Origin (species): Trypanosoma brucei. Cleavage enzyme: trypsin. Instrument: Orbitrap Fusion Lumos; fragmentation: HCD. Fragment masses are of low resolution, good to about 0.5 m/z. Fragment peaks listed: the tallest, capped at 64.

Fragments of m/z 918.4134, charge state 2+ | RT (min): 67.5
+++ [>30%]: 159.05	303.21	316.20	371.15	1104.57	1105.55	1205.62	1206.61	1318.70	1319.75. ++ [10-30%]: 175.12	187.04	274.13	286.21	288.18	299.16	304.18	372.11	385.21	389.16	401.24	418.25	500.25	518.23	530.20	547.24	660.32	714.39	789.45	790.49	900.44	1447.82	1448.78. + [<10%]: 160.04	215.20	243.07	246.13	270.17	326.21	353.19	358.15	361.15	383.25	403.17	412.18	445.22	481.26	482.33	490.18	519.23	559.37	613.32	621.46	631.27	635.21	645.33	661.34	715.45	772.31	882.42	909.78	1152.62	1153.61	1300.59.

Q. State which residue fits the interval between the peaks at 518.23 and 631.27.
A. The residue matching the gap of 113.04 is leucine or isoleucine (L/I), residue mass 113.08.

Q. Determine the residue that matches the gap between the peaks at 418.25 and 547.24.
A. Gap: 128.99 | Match: glutamate (E) | Residue mass: 129.04

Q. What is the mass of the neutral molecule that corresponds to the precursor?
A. (m/z − 1.00728) × 2 = 1834.812 Da.

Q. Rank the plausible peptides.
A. DSWELTWEELEDQR (prob. 99%)

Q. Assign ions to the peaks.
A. y2 +QR at 303.21 | y3 +D at 418.25 | y4 +E at 547.24 | y5 +L at 660.32 | y6 +E at 789.45 | y8 +WE at 1104.57 | y9 +T at 1205.62 | y10 +L at 1318.70 | y11 +E at 1447.82 | b3 +DSW at 389.16 | b4 +E at 518.23 | b5 +L at 631.27 | y2-NH3 at 286.21 | y3-NH3 at 401.24 | y4-NH3 at 530.20 | y6-NH3 at 772.31 | y10-H2O at 1300.59 | b3-H2O at 371.15 | b4-H2O at 500.25 | b5-H2O at 613.32 | b6-H2O at 714.39 | a3 at 361.15 | a4 at 490.18 | y1 or a2 at 175.12 | b7-H2O or y7-H2O at 900.44 | W immonium at 159.05 | b3-H2O M+1 at 372.11 | b4 M+1 at 519.23 | y5 M+1 at 661.34 | y6 M+1 at 790.49 | y8 M+1 at 1105.55 | y9 M+1 at 1206.61 | y10 M+1 at 1319.75 | y11 M+1 at 1448.78

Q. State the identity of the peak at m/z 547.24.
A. For m/z 547.24, the assignment is y4: the last 4 residues (EDQR), charge 1+.

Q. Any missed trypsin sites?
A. None were missed.